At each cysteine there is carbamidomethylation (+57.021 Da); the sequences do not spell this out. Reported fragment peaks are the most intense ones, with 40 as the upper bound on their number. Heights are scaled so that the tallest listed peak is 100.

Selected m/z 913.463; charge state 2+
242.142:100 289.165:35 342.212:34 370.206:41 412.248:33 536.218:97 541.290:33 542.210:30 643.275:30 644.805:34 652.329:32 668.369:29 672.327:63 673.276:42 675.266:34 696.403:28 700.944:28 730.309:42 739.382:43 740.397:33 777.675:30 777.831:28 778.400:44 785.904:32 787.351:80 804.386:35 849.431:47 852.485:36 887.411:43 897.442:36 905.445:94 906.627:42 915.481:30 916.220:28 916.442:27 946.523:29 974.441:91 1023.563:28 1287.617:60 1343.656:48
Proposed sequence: GAQLLGQALSTLHSCNR
Confidence: near certain, 99%
Mods: only the fixed ones
Chemical formula: C75H128N26O25S
Calculated monoisotopic mass: 1824.9265 Da
Intensity explained: 37%
Bonds covered: 9 of 16
Order taken from the database: G1-A2, Q3-L4, G6-Q7, A8-L9, T11-L12, S14-C15, N16-R17
Annotated peaks:
242.142 100 ?
289.165 35 y2
342.212 34 a4
370.206 41 b4
412.248 33 ?
536.218 97 y4
541.290 33 ?
542.210 30 ?
643.275 30 ?
644.805 34 ?
652.329 32 ?
668.369 29 b7
672.327 63 y12²⁺
673.276 42 y5
675.266 34 ?
696.403 28 ?
700.944 28 ?
730.309 42 ?
739.382 43 ?
740.397 33 ?
777.675 30 ?
777.831 28 ?
778.400 44 ?
785.904 32 ?
787.351 80 ?
804.386 35 ?
849.431 47 y15²⁺
852.485 36 b9
887.411 43 y7
897.442 36 ?
905.445 94 ?
906.627 42 ?
915.481 30 ?
916.220 28 ?
916.442 27 ?
946.523 29 ?
974.441 91 y8
1023.563 28 b11-NH3
1287.617 60 ?
1343.656 48 y12

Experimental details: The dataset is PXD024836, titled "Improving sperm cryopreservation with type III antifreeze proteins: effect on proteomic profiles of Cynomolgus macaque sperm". Experimental condition: organism: Macaca fascicularis; material: sperm. Proteolysis: trypsin. Mass spectrometer: timsTOF Pro.